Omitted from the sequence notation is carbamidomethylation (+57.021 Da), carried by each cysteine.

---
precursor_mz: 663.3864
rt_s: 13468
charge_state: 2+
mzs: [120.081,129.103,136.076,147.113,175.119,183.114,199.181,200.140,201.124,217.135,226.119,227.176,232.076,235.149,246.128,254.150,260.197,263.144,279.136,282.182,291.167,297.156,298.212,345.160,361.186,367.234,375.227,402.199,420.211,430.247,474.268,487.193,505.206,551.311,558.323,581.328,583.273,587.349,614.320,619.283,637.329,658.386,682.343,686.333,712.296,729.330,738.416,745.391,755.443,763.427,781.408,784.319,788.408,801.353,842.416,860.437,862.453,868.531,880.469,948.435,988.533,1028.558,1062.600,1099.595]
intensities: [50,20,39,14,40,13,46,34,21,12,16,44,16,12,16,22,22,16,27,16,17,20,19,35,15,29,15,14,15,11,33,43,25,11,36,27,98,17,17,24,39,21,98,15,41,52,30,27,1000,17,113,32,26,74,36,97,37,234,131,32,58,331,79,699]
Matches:
1) LLACLPALLADR, 99%
Chemical formula: C59H104N16O16S
Theoretical neutral mass: 1324.7537 Da
Cleavages seen: 9 of 11
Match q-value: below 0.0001
Protein: AP-1 complex subunit gamma (BN1205_098730, B6K954)
Measured neutral mass: 1324.758 Da
Residues whose order the peaks leave open: A10-D11
Peak annotations:
175.119  y1
199.181  a2
227.176  b2
232.076  int AC
282.182  int LPA
298.212  b3
345.160  int LAC
361.186  y3
474.268  y4
581.328  int PALLAD
587.349  y5
658.386  y6
738.416  y7-NH3
755.443  y7
868.531  y8
1028.558  y9
1099.595  y10
Likely also present: QNFDPQAFYVVVYEGSK, 3+, precursor 664.32. Ions: y1 147.113, y3 291.167, y4 420.211, b4 505.206, y5 583.273, y6 682.343, y7 781.408, b7 801.353

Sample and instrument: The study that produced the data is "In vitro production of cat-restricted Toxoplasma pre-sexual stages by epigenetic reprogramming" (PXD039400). The study covers Homo sapiens and Toxoplasma gondii RH. Experimental condition: strain: RH AP2XII-1 mAID / AP2XI-2 mAID; material: infected human foreskin fibroblast cells; genotype: AP2XII-1 and AP2XI-2 conditional double knockdown (auxin-inducible degron); treatment: indole-3-acetic acid (AP2 depletion); time: 48 h; medium: DMEM with 10% fetal bovine serum. The digest was prepared with trypsin. Tandem mass spectra were obtained on Q Exactive HF.